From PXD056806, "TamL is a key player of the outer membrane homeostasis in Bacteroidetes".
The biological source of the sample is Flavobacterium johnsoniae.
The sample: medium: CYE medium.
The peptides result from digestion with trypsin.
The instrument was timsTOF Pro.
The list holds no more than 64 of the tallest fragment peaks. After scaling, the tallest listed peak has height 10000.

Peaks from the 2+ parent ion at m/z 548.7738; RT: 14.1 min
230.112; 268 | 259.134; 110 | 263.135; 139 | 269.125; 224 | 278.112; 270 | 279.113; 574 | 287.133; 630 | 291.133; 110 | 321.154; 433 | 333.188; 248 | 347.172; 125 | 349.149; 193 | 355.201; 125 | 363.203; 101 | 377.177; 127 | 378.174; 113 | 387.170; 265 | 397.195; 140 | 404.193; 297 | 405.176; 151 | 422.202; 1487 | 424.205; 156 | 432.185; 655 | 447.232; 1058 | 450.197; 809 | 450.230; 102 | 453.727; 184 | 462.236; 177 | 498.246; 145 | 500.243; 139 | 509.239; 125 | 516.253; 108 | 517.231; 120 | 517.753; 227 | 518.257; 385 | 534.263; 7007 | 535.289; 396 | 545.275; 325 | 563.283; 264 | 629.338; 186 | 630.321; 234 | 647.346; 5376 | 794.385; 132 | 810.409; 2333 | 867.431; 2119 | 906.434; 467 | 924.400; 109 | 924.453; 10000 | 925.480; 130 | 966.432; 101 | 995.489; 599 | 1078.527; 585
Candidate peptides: {"TAGGYISNASR": "99%"}
Mods: none
Elemental formula: C45H73N15O17
Monoisotopic mass: 1095.5309 Da
Bond coverage: 8 of 10
Precursor neutral mass: 1095.533 Da
Interpreted peaks: 230.112 [b3] | 269.125 [b4-H2O] | 278.112 [GGY internal] | 287.133 [b4] | 333.188 [y3] | 349.149 [AGGY internal] | 397.195 [y7-NH3++] | 422.202 [a5] | 432.185 [b5-H2O] | 447.232 [y4] | 450.197 [b5] | 453.727 [y9-H2O++] | 498.246 [y10++] | 516.253 [y5-H2O] | 517.231 [y5-NH3] | 534.263 [y5] | 535.289 [a6] | 545.275 [b6-H2O] | 563.283 [b6] | 629.338 [y6-H2O] | 630.321 [y6-NH3] | 647.346 [y6] | 810.409 [y7] | 867.431 [y8] | 906.434 [y9-H2O] | 924.453 [y9] | 995.489 [y10]